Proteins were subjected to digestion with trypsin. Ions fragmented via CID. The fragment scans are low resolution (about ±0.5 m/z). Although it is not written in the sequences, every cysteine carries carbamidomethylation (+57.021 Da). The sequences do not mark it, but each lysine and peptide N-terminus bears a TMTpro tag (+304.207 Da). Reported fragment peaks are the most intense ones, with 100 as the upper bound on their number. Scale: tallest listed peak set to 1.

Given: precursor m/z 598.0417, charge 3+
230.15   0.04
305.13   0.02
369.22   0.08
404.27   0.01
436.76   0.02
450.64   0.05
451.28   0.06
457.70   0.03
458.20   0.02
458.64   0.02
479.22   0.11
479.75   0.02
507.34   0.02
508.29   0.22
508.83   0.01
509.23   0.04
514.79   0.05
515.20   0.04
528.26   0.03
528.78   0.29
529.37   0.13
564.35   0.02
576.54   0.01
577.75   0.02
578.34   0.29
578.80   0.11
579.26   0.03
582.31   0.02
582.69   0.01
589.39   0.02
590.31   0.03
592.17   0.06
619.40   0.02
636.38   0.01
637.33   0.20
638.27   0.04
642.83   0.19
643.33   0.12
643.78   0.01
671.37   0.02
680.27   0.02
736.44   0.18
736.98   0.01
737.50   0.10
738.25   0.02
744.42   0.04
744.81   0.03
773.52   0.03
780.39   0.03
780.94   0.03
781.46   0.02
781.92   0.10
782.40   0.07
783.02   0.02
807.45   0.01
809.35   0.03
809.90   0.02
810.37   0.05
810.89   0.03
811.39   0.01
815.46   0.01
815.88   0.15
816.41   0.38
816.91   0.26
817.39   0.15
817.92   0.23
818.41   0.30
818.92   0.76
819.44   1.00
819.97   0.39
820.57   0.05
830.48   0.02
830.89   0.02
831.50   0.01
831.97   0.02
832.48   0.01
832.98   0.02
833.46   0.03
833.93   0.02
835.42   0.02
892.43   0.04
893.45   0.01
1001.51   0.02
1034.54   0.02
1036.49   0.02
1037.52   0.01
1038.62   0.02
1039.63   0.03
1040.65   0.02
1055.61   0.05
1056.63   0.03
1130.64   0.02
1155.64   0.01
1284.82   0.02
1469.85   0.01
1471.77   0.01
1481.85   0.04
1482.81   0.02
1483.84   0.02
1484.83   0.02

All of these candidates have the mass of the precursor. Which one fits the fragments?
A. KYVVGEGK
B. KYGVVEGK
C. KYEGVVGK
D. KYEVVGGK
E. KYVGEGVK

Choose B, KYGVVEGK.

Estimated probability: 99%
What each peak is:
* 451.28 = y1
* 508.29 = y2
* 637.33 = y3
* 736.44 = y4
* 835.42 = y5
* 892.43 = y6
* 1055.61 = y7
* 528.26 = y7^2
* 479.22 = b3^2
* 578.34 = b5^2
* 1284.82 = b6
* 642.83 = b6^2
* 818.41 = y5-NH3
* 1039.63 = b4-NH3
* 638.27 = y3 13C
* 893.45 = y6 13C
* 1040.65 = b4-NH3 13C